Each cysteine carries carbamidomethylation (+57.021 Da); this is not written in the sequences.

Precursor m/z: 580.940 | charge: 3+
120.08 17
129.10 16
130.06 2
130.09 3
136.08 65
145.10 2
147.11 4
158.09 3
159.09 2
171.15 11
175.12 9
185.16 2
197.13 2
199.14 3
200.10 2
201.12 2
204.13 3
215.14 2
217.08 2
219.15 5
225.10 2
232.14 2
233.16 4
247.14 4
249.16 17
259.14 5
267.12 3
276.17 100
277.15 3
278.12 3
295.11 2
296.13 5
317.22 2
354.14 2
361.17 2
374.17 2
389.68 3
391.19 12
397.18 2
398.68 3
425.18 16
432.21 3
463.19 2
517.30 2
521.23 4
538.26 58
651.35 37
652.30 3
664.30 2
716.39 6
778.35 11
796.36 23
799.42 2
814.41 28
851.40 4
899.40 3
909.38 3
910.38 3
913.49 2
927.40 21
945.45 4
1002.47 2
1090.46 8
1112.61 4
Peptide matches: {"ASHEINSGMYIFDTR": 0.99}
PTMs: none
Intensity explained: 82%
Cleavages seen: 11 of 14
Source protein: Bifunctional protein GlmU (glmU_2, C7G8C7)
Observed mass: 1739.798 Da
Peak annotations:
m/z 175.12: y1
m/z 276.17: y2
m/z 391.19: y3
m/z 651.35: y5
m/z 814.41: y6
m/z 945.45: y7
m/z 1002.47: y8
m/z 296.13: b3
m/z 425.18: b4
m/z 538.26: b5
m/z 652.30: b6
m/z 796.36: b8
m/z 398.68: b8(2+)
m/z 927.40: b9
m/z 1090.46: b10
m/z 158.09: y1-NH3
m/z 259.14: y2-NH3
m/z 374.17: y3-NH3
m/z 521.23: y4-NH3
m/z 278.12: b3-H2O
m/z 361.17: b7-H2O(2+)
m/z 778.35: b8-H2O
m/z 389.68: b8-H2O(2+)
m/z 909.38: b9-H2O
m/z 910.38: b9-NH3
m/z 397.18: a4
m/z 899.40: a9
m/z 217.08: internal DT
m/z 225.10: internal SH
m/z 249.16: internal YI-CO
m/z 267.12: internal MY-CO
m/z 277.15: internal YI
m/z 295.11: internal MY
m/z 354.14: internal SHE
m/z 120.08: immonium F
m/z 136.08: immonium Y

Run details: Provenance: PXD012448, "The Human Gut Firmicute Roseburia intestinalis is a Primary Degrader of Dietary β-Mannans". Sample source (organism): Roseburia intestinalis L1-82. Sample conditions: strain: L1-82; genome: PRJNA30005; medium: YCFA with 0.5% glucose; time: mid-exponential phase. Proteolysis: trypsin. The instrument was Q Exactive, and the fragmentation method was HCD.